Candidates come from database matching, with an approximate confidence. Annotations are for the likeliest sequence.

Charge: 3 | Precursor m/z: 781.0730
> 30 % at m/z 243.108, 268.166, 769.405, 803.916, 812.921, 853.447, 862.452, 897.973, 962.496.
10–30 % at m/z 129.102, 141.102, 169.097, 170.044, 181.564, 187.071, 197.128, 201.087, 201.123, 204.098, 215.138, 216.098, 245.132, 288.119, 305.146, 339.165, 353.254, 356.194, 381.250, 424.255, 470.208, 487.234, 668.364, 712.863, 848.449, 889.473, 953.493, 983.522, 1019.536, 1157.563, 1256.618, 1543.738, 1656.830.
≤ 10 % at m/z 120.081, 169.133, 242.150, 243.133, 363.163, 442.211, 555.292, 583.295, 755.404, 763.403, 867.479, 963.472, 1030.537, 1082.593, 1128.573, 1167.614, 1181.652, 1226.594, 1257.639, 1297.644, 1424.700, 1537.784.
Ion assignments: 204.098 [y2 +NA]; 305.146 [y3 +T]; 169.097 [b2 +AP]; 268.166 [b3 +V]; 381.250 [b4 +I]; 668.364 [b7 +SAE]; 1167.614 [b11]; 1424.700 [b13 +EQ]; 712.863 [b13++]; 1537.784 [b14 +L]; 769.405 [b14++]; 812.921 [b15++ +S]; 862.452 [b16++ +V]; 897.973 [b17++ +A]; 962.496 [b18++ +E]; 187.071 [y2-NH3]; 288.119 [y3-NH3]; 1157.563 [y11-NH3]; 1656.830 [y15-NH3]; 803.916 [b15-H2O++]; 853.447 [b16-H2O++]; 953.493 [b18-H2O++]; 141.102 [a2]; 353.254 [a4]; 169.133 [internal-PV-CO]; 197.128 [internal-PV]; 201.087 [internal-AE]; 201.123 [internal-IS]; 215.138 [internal-IT]; 216.098 [internal-TN]; 242.150 [internal-QL]; 243.133 [internal-EI]
Peptide call: APVISAEKAYHEQLSVAEITNA
Conf.: almost certain
Runners-up: none close
Chemical formula: C103H165N27O35
Precursor mass error: +0.4 ppm
Bond coverage: 13 of 21
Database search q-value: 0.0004
Precursor neutral mass: 2340.197 Da
Termini: one end was not made by the enzyme

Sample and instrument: The sample originates from Homo sapiens. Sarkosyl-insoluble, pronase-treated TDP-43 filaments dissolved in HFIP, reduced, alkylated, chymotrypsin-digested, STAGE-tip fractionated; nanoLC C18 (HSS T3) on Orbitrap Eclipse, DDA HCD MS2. Protease for the digest: chymotrypsin. Mass spectrometer: Orbitrap Eclipse. Fragmentation method: HCD.